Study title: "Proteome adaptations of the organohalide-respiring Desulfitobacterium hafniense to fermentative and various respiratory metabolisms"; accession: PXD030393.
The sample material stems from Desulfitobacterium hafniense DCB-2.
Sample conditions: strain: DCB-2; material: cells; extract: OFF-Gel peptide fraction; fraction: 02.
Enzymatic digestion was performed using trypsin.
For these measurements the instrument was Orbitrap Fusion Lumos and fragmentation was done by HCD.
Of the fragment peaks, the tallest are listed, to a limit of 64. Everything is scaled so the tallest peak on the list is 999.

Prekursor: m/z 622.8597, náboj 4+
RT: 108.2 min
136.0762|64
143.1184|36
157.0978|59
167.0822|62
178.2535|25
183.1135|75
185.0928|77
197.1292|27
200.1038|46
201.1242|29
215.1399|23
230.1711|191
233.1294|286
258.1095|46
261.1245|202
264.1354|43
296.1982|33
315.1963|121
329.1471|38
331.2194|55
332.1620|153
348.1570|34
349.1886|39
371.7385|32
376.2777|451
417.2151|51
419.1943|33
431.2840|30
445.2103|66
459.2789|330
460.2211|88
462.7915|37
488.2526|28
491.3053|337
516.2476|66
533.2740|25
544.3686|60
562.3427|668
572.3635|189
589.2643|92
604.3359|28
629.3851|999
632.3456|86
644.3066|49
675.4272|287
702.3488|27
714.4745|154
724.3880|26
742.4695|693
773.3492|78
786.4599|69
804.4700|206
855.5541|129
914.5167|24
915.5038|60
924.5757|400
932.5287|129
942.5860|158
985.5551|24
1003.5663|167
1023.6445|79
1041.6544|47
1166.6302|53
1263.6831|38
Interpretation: [+229.1629]-TQIGIISVPSPYAQEIADK[+229.1629]
Estimated confidence: firm
Mods: a TMT 6/10/11-plex tag on the N-terminus and a TMT 6/10/11-plex tag on K19 | Elemental formula: C107[13C]8H188N24[15N]2O34 | Precursor error: +4.3 ppm | Intensity explained: 93% | Cleavages seen: 17 of 18 | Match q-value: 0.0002 | Species: Desulfitobacterium hafniense | Observed mass: 2487.410 Da
Marked peaks: 136.0762 is Y immonium | 157.0978 is int(PS-CO) | 167.0822 is int(PS-H2O) | 183.1135 is int(IS-H2O) | 185.0928 is int(PS) | 197.1292 is int(VP) | 200.1038 is int(AQ) | 201.1242 is int(IS) | 230.1711 is tag ion | 233.1294 is int(PY-CO) | 258.1095 is int(QE) | 261.1245 is int(PY) | 329.1471 is int(AQE) | 331.2194 is b1 | 332.1620 is int(PYA) | 348.1570 is int(SPY) | 376.2777 is y1 | 419.1943 is int(SPYA) | 431.2840 is a2 | 445.2103 is int(PSPY) | 459.2789 is b2 | 460.2211 is int(PYAQ) | 491.3053 is y2 | 516.2476 is int(PSPYA) | 544.3686 is a3 | 562.3427 is y3 | 572.3635 is b3 | 589.2643 is int(PYAQE) | 629.3851 is b4 | 632.3456 is y9 2+ | 644.3066 is int(PSPYAQ) | 675.4272 is y4 | 702.3488 is int(PYAQEI) | 714.4745 is a5 | 724.3880 is y11 2+ | 742.4695 is b5 | 786.4599 is y5-H2O | 804.4700 is y5 | 855.5541 is b6 | 914.5167 is y6-H2O | 915.5038 is y6-NH3 | 924.5757 is b7-H2O | 932.5287 is y6 | 942.5860 is b7 | 985.5551 is y7-H2O | 1003.5663 is y7 | 1023.6445 is b8-H2O | 1041.6544 is b8 | 1166.6302 is y8 | 1263.6831 is y9